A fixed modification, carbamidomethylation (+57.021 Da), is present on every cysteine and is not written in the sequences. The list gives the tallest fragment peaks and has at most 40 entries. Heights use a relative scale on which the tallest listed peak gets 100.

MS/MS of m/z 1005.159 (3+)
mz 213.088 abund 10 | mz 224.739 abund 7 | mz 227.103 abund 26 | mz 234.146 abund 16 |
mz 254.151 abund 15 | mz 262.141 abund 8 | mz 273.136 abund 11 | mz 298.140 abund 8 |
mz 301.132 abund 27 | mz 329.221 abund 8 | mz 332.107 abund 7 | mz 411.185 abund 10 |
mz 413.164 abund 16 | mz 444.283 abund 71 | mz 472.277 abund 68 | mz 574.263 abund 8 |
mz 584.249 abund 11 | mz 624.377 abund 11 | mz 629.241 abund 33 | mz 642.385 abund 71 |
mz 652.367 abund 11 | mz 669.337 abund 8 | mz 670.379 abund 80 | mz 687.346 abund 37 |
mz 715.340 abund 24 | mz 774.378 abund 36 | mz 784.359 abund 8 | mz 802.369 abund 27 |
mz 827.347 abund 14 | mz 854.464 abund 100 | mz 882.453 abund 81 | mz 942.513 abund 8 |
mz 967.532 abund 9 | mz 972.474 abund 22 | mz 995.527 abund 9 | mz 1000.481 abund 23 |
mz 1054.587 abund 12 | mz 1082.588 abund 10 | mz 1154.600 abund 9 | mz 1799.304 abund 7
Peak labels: -
Ranking: unidentified

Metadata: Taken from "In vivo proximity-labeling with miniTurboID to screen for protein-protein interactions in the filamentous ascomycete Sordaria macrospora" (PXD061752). The origin of the sample is Sordaria macrospora. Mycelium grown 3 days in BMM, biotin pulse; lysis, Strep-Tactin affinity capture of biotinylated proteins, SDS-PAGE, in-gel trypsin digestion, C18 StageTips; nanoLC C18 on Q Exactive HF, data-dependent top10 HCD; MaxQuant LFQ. The sample: material: mycelium, biotin affinity-enriched proteins; medium: Biomalt maize medium. Proteins were subjected to digestion with trypsin. The experiment used Q Exactive HF as its mass spectrometer. Peaks come from MaxQuant's processed lists, in which most multiply charged fragments are given as 1+.